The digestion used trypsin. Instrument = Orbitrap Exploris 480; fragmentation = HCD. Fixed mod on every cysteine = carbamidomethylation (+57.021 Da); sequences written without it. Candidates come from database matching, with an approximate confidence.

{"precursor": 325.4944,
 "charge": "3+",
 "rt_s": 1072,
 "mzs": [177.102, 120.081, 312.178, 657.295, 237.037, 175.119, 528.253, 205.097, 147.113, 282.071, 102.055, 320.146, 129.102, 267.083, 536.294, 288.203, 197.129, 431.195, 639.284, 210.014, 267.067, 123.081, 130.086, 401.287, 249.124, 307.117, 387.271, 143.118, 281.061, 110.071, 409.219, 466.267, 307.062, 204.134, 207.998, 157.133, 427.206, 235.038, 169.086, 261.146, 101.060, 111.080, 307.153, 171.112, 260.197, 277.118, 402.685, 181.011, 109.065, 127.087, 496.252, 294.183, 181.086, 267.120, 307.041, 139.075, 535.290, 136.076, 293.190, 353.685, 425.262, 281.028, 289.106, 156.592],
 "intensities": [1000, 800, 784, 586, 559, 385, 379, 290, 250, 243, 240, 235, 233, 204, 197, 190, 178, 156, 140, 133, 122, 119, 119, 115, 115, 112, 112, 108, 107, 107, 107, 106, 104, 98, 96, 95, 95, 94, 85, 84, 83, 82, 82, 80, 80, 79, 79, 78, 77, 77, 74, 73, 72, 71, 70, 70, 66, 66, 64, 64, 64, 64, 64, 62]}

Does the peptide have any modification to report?
No.

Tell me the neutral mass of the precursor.
973.461 Da, where the mass equals 3 times (m/z − 1.00728).

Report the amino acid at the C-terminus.
Arginine (R)

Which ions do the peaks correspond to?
{"y1": 175.119, "y2": 312.178, "y2++": 156.592, "y3": 427.206, "y4": 528.253, "y5": 657.295, "y6++": 402.685, "y7++": 431.195, "b2": 171.112, "y5-H2O": 639.284, "y5-H2O++": 320.146, "a2": 143.118, "imm. E": 102.055, "imm. H": 110.071, "imm. F": 120.081}

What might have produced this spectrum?
LGFETDHR [99%]

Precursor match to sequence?
Error -0.4 ppm vs. calculated m/z 325.4945.

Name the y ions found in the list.
y1, y2, y3, y4, y5, y6 and y7.

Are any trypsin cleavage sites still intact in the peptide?
None present.